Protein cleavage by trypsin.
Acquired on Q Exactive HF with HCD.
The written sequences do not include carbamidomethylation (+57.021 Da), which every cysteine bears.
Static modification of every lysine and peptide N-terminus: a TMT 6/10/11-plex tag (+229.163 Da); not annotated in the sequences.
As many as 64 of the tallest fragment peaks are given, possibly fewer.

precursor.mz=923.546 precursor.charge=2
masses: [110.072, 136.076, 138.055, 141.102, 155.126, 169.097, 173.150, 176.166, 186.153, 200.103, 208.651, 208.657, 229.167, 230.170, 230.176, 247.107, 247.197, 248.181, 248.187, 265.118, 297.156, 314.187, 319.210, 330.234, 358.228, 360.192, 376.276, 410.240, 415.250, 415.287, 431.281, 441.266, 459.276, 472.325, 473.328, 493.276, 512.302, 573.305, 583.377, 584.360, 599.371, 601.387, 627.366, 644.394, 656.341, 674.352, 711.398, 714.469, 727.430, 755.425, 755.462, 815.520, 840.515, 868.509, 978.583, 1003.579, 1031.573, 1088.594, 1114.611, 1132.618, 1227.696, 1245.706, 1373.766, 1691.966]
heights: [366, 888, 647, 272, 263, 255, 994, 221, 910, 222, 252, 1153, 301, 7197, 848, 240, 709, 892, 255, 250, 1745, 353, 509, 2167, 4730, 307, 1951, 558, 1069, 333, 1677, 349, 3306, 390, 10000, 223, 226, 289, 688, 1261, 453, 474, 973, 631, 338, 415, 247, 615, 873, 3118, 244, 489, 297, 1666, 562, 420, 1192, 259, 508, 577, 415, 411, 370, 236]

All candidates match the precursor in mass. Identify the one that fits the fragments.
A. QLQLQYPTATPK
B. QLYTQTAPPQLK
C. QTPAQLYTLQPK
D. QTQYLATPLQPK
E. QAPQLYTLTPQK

C fits best. Matched b and y fragment ions: 7 for A, 4 for B, 15 for C, 9 for D and 6 for E.

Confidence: confident
Identified fragments:
136.076	immonium Y
141.102	PA-CO internal
169.097	PA internal
200.103	AQ internal
230.170	intact tag
247.107	YT-H2O internal
265.118	YT internal
297.156	PAQ internal
330.234	a1
358.228	b1
376.276	y1
410.240	PAQL internal
431.281	a2
441.266	b2-H2O
459.276	b2
473.328	y2
573.305	PAQLY internal
583.377	y3-H2O
584.360	y3-NH3
599.371	a4
601.387	y3
627.366	b4
674.352	PAQLYT internal
714.469	y4
727.430	a5
755.425	b5
815.520	y5
840.515	a6
868.509	b6
978.583	y6
1003.579	a7
1031.573	b7
1114.611	b8-H2O
1132.618	b8
1227.696	b9-H2O
1245.706	b9
1373.766	b10